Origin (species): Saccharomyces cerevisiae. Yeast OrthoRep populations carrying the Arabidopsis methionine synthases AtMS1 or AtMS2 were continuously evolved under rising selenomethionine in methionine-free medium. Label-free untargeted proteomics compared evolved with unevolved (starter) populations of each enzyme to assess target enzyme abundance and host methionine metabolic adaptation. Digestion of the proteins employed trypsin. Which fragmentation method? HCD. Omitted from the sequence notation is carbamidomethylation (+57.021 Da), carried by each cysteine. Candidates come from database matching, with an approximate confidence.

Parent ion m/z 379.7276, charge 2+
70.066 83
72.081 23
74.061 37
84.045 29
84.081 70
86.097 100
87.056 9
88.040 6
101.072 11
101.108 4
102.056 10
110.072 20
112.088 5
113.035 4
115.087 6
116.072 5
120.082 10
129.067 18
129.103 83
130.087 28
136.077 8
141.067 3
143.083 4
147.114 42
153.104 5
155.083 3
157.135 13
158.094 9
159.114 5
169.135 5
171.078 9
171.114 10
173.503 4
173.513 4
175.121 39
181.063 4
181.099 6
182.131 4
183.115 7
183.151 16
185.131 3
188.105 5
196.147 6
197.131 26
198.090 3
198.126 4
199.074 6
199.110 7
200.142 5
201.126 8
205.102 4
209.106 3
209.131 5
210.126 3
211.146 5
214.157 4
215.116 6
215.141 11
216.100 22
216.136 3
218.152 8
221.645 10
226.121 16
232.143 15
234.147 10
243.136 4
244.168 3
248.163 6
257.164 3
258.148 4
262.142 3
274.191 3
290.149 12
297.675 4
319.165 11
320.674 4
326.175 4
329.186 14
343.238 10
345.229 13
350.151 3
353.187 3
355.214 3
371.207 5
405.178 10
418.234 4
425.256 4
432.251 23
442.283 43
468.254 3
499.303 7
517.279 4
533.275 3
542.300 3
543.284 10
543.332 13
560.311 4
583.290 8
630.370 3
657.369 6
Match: no confident match